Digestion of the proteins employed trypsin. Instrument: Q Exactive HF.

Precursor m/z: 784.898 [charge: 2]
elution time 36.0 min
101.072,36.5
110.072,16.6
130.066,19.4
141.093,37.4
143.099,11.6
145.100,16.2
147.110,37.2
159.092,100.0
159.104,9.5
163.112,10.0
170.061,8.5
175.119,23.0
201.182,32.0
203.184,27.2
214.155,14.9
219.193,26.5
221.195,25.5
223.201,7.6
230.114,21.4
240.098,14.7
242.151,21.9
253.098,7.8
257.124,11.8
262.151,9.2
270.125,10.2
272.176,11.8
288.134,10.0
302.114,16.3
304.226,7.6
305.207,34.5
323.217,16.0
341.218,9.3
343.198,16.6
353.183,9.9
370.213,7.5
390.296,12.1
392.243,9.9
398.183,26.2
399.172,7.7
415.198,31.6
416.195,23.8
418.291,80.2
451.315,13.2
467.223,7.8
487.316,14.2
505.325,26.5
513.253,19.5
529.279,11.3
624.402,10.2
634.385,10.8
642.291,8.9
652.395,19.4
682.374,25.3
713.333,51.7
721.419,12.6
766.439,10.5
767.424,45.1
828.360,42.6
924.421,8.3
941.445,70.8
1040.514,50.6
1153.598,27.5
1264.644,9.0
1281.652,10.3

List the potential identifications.
WTQLVLDAENHSR
Probability: 0.99

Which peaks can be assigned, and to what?
175.119 y(1)+, 262.151 y(2)+, 513.253 y(4)+, 642.291 y(5)+, 713.333 y(6)+, 828.360 y(7)+, 941.445 y(8)+, 1040.514 y(9)+, 1153.598 y(10)+, 1281.652 y(11)+, 288.134 b(2)+, 416.195 b(3)+, 529.279 b(4)+, 924.421 y(8)-NH3+, 270.125 b(2)-H2O+, 398.183 b(3)-H2O+, 341.218 int(QLV), 343.198 int(TQL), 101.072 Imm-Q, 110.072 Imm-H, 159.092 Imm-W

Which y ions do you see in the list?
y1, y2, y4, y5, y6, y7, y8, y9, y10 and y11.

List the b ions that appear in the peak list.
b2, b3 and b4.